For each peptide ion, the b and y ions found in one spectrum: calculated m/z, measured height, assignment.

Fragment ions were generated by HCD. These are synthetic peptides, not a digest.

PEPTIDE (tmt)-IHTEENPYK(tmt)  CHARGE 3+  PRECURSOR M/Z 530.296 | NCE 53
240.660 → 41.99 = b2++
291.184 → 15.00 = b3++
318.700 → 1.00 = y3++
343.254 → 100.00 = b1
355.705 → 3.00 = b4++
376.276 → 60.01 = y1
480.313 → 37.99 = b2
539.339 → 35.01 = y2
581.361 → 5.00 = b3
636.392 → 12.00 = y3
710.403 → 3.00 = b4

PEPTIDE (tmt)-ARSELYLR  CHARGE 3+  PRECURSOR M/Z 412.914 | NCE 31
175.119 → 72.02 = y1
229.158 → 27.00 = b2++
272.674 → 9.00 = b3++
288.203 → 25.00 = y2
301.207 → 10.00 = b1
337.195 → 50.00 = b4++
393.737 → 45.00 = b5++
451.266 → 100.00 = y3
475.269 → 93.02 = b6++
531.811 → 36.01 = b7++
564.350 → 68.02 = y4
693.393 → 18.99 = y5
780.425 → 28.00 = y6
786.467 → 13.00 = b5
949.530 → 23.00 = b6

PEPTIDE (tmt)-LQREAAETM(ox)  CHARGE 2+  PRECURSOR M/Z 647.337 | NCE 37
166.053 → 38.99 = y1
267.101 → 20.00 = y2
343.254 → 17.00 = b1
378.732 → 15.00 = b4++
414.250 → 16.00 = b5++
449.769 → 31.01 = b6++
514.290 → 100.00 = b7++
564.814 → 72.02 = b8++
627.414 → 3.00 = b3
756.457 → 5.00 = b4
827.494 → 6.00 = b5
898.531 → 11.00 = b6
951.420 → 4.00 = y8
1027.573 → 30.00 = b7
1128.621 → 5.00 = b8

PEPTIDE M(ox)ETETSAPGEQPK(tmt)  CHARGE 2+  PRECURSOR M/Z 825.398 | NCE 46
277.085 → 33.01 = b2
376.276 → 26.00 = y1
378.133 → 9.00 = b3
473.328 → 100.00 = y2
601.387 → 4.00 = y3
730.430 → 2.00 = y4
787.451 → 6.00 = y5
884.504 → 14.00 = y6
955.541 → 1.00 = y7

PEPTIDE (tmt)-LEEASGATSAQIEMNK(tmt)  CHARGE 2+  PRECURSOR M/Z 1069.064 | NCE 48
343.254 → 91.02 = b1
376.276 → 37.01 = y1
472.297 → 100.00 = b2
490.319 → 20.00 = y2
601.339 → 81.98 = b3
621.359 → 13.00 = y3
672.377 → 35.01 = b4
750.402 → 6.00 = y4
759.409 → 23.00 = b5
816.430 → 32.01 = b6
863.486 → 3.00 = y5
887.467 → 20.00 = b7
988.515 → 7.00 = b8
1075.547 → 6.00 = b9
1146.584 → 2.00 = b10
1274.643 → 2.00 = b11
1387.727 → 1.00 = b12

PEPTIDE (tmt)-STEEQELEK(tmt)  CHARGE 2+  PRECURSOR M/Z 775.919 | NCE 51
317.202 → 100.00 = b1
374.226 → 18.99 = y4++
376.276 → 62.01 = y1
418.250 → 56.98 = b2
505.318 → 24.00 = y2
547.292 → 100.00 = b3
618.402 → 9.00 = y3
676.335 → 75.98 = b4
747.445 → 5.00 = y4
804.394 → 37.01 = b5
933.436 → 15.00 = b6

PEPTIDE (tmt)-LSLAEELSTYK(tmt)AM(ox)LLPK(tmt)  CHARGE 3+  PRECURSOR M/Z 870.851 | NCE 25
343.254 → 25.39 = b1
376.276 → 7.93 = y1
430.286 → 14.28 = b2
473.328 → 100.00 = y2
543.370 → 11.11 = b3
586.413 → 15.87 = y3
614.407 → 11.11 = b4
637.917 → 19.04 = y7++
699.497 → 6.35 = y4
719.449 → 11.11 = y8++
743.450 → 9.52 = b5
769.973 → 7.93 = y9++
813.489 → 17.46 = y10++
846.532 → 12.70 = y5
847.492 → 49.19 = b11++
872.493 → 20.63 = b6
883.011 → 31.74 = b12++
917.569 → 12.70 = y6
934.552 → 9.52 = y12++
956.529 → 12.70 = b13++
985.577 → 7.93 = b7
999.073 → 14.28 = y13++
1013.071 → 20.63 = b14++
1034.592 → 9.52 = y14++
1069.613 → 52.39 = b15++
1134.650 → 20.63 = y16++